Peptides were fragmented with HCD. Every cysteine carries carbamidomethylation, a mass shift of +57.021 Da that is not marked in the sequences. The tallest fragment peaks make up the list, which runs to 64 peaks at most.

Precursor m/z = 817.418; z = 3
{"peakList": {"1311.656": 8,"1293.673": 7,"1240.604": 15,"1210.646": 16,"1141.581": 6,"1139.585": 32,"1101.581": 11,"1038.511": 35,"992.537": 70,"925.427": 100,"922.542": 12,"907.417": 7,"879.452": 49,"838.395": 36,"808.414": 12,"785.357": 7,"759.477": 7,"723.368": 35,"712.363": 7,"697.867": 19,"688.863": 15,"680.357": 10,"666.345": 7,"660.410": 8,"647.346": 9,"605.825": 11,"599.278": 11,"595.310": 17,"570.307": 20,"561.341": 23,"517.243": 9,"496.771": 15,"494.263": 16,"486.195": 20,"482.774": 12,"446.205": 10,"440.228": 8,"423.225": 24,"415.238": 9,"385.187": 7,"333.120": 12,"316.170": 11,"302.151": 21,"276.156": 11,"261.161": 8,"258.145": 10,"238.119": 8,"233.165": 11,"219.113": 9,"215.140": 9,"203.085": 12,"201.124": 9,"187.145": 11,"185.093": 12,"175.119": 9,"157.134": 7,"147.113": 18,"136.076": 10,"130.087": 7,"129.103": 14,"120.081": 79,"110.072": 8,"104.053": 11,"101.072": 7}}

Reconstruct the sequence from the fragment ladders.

The precursor ion at m/z 817.418 carries charge 3+, so its neutral mass is 2449.232 Da.

Take water plus a proton (19.018) as the start and read the y series from the C-terminus:
y1 147.113: +128.095 = K
y2 276.156: +129.043 = E
y3 423.225: +147.069 = F
y4 494.263: +71.038 = A
y5 595.310: +101.047 = T
y6 666.345: +71.035 = A
y7 723.368: +57.023 = G
y8 838.395: +115.027 = D
y9 925.427: +87.032 = S
y10 1038.511: +113.084 = L/I
y12 1240.604: +202.093 = a gap that fits A + M, or T + T (order open)
y13 1311.656: +71.052 = A
Whole peptide (MH+) minus the last y ion: 1138.58 = a gap of unknown composition

The b series goes from the N-terminus, and its starting value is a proton (1.007):
b2 203.085: +202.078 = a gap that fits A + M, or D + S, or T + T (order open)
b3 316.170: +113.085 = L/I
b4 415.238: +99.068 = V
b6 680.357: +265.119 = a gap that fits H + Q (order open)
b? 808.414: +128.057 = a gap that fits Q, or A + G (order open)
b? 879.452: +71.038 = A
b? 992.537: +113.085 = L/I
b? 1210.646: +218.109 = a gap that fits A + F (order open)

The complement of y 1311.656 lies 147.05 from b 992.537: F

Result: [202.078]LV[265.119][128.057]ALFA[202.093]LSDGATAFEK, incomplete where a mass is shown. Read L as L or I.

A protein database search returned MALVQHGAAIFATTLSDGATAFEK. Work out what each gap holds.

MA weighs 202.078, for the gap of 202.078.
QH weighs 265.117, for the gap of 265.119.
GA weighs 128.059, for the gap of 128.057.
TT weighs 202.095, for the gap of 202.093.
Peptide mass: 2449.231 Da (calculated).

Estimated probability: 99%
Matched peaks: 101.07 Q immonium; 104.05 M immonium; 110.07 H immonium; 120.08 F immonium; 129.10 y(1)-18; 130.09 y(1)-17; 147.11 y(1); 187.15 int(TL-28); 201.12 int(LS); 203.09 b(2); 215.14 int(TL); 219.11 int(FA); 233.17 int(IF-28); 258.15 y(2)-18; 261.16 int(IF); 276.16 y(2); 316.17 b(3); 415.24 b(4); 423.23 y(3); 440.23 b(9)^2; 494.26 y(4); 496.77 b(10)^2; 570.31 b(11)^2; 595.31 y(5); 605.83 b(12)^2; 647.35 b(13)-18^2; 666.35 y(6); 680.36 b(6); 697.87 b(14)-18^2; 712.36 y(21)^3; 723.37 y(7); 808.41 b(8); 838.40 y(8); 879.45 b(9); 907.42 y(9)-18; 925.43 y(9); 992.54 b(10); 1038.51 y(10); 1210.65 b(12); 1240.60 y(12); 1293.67 b(13)-18; 1311.66 y(13)